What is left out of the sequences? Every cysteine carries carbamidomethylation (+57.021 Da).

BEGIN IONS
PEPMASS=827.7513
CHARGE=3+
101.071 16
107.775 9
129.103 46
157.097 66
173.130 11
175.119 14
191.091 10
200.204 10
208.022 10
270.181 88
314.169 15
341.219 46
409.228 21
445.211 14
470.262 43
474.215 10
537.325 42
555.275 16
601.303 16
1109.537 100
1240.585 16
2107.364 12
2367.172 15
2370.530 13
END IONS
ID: (+43.01)-LLAEMLVQATQMPCSLDKPHR
Posterior probability: 90%
Alternative assignments: n/a
Modifications: carbamylation on the N-terminus; Precursor error: -0.7 ppm; Intensity explained: 85%; Taxon: Homo sapiens; Order not shown by the fragments: L6-Q11, P13-D17, P19-H20
Labelled peaks:
175.119 y1
409.228 y3
537.325 y4
1109.537 y9
555.275 y9²⁺
1240.585 y10
157.097 b1
270.181 b2
341.219 b3
470.262 b4
601.303 b5
129.103 a1
314.169 internal LAE
445.211 internal LAEM
101.071 Imm-Q

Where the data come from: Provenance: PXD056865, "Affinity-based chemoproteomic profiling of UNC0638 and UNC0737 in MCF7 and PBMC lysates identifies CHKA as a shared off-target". This sample is of Homo sapiens origin. Affinity-based chemoproteomics was used to find protein targets of the G9a/GLP inhibitor UNC0638 and its inactive control UNC0737. A biotinylated UNC0638 analogue on streptavidin beads enriched binders from MCF7 or PBMC lysates pre-incubated with DMSO, UNC0638 or UNC0737 as competitors. Recorded for this sample: strain: MCF7; material: whole cell lysate; extract: affinity pull-down on immobilised UNC0965 (biotinylated UNC0638). Protein cleavage by trypsin. Measured on Q Exactive. The peak lists were processed by MaxQuant, which moves fragments of known charge to their 1+ m/z.